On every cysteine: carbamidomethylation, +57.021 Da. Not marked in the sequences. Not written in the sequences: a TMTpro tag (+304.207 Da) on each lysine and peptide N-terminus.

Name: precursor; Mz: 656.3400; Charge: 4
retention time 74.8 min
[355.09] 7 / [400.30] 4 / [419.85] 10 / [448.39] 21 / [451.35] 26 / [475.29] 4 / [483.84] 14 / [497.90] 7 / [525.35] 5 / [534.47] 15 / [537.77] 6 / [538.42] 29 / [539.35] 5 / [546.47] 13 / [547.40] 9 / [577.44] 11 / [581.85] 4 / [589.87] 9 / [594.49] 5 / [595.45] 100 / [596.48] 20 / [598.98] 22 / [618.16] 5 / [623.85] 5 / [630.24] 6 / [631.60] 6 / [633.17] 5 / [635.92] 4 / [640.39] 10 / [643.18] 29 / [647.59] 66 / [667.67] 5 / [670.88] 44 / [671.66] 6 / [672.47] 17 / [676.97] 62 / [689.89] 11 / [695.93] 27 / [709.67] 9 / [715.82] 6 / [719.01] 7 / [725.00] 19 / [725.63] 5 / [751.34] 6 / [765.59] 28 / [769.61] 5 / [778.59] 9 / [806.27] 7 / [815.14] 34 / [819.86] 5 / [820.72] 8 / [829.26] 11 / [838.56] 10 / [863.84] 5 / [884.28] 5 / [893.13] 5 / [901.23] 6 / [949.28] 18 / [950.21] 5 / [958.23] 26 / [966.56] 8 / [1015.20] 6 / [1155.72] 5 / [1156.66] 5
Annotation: 451.35 y1, 538.42 y2, 595.45 y3, 497.90 y7²⁺, 640.39 y9²⁺, 778.59 y11²⁺, 829.26 y12²⁺, 893.13 y14²⁺, 475.29 b2, 546.47 b3, 838.56 b5, 419.85 b5²⁺, 448.39 b6²⁺, 966.56 b7, 483.84 b7²⁺, 534.47 b8²⁺, 672.47 b10²⁺, 765.59 b11²⁺, 815.14 b12²⁺, 958.23 b15²⁺, 577.44 y3-H2O, 695.93 y10-H2O²⁺, 598.98 b9-H2O²⁺, 539.35 y2 isotope, 596.48 y3 isotope
Best hit: AVAYEGATM[+15.9949]EWVDGNIGSK, confident
Modifications: oxidation on M9
Chemical formula: C103[13C]14H182N24[15N]4O37S
Bonds covered: 13 of 18
Protein: Fe-S cluster assembly protein SufB (sufB, A0A5P2AX96)
Residues: 282-300
Taxon: Streptomyces venezuelae
Order not shown by the fragments: A1-V2, Y4-E5, M9-E10, D13-N15

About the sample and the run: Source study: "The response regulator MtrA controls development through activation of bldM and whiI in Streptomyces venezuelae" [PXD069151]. Organism of origin: Streptomyces venezuelae. The proteins were cleaved with trypsin. Mass spectrometer: Orbitrap Eclipse. Fragmentation method: CID. Fragment masses are of low resolution, good to about 0.5 m/z.